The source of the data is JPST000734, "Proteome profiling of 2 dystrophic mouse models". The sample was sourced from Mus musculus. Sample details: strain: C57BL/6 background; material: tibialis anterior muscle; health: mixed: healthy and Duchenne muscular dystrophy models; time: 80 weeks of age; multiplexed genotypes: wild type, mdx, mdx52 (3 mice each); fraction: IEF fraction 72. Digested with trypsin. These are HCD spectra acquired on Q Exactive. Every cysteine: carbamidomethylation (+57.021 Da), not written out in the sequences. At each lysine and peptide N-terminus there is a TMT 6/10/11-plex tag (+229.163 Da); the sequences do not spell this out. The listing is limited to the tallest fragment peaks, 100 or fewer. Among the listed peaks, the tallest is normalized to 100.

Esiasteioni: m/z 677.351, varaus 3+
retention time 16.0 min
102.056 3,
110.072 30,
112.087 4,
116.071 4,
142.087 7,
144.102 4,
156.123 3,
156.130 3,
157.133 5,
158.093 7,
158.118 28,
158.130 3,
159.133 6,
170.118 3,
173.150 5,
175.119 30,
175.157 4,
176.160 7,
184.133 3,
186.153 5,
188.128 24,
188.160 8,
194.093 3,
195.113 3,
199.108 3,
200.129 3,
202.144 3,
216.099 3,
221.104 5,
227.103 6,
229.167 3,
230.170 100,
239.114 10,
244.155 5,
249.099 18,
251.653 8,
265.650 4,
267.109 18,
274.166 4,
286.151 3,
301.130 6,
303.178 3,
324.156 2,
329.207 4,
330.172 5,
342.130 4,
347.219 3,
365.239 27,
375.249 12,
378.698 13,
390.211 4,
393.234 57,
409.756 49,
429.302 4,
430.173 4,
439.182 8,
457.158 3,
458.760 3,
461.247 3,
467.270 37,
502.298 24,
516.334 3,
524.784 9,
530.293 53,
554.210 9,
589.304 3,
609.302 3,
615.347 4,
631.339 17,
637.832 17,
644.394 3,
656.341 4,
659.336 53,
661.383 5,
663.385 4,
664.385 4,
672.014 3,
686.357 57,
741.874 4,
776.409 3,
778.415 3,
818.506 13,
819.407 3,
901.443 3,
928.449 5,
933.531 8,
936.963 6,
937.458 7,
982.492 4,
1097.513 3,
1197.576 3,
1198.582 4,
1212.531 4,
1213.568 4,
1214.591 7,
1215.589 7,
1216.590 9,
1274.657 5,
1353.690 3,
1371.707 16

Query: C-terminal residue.
Arginine, written R.

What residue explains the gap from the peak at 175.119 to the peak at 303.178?
The step is 128.059; glutamine (Q) has residue mass 128.059 and matches it.

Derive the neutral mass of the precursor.
Using (m/z − 1.00728) × 3, the mass is 2029.031 Da.

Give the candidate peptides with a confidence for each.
{"YHEPPEDDKASQR": "high, 99%"}

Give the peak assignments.
y1 175.119 | y2 303.178 | y3 390.211 | y4 461.247 | y5 818.506 | y5(2+) 409.756 | y6 933.531 | y6(2+) 467.270 | y7(2+) 524.784 | y8(2+) 589.304 | y9 1274.657 | y9(2+) 637.832 | y10 1371.707 | y10(2+) 686.357 | y12(2+) 819.407 | b1 393.234 | b2 530.293 | b2(2+) 265.650 | b3 659.336 | b3(2+) 330.172 | b4(2+) 378.698 | b6 982.492 | b7 1097.513 | b8 1212.531 | y1-17 158.093 | y2-17 286.151 | y6-17(2+) 458.760 | y10-18 1353.690 | y11-18(2+) 741.874 | a1 365.239 | a2 502.298 | a3 631.339 | PP internal 195.113 | EP-28 internal 199.108 | SQ internal 216.099 | EP internal 227.103 | HE-28 internal 239.114 | HE-18 internal 249.099 | HE internal 267.109 | EPP internal 324.156 | PED internal 342.130 | KA internal 429.302 | PPED internal 439.182 | PEDD internal 457.158 | KAS internal 516.334 | PPEDD internal 554.210 | KASQ internal 644.394 | Imm-E 102.056 | Imm-H 110.072 | Imm-R-17 112.087 | whole tag 230.170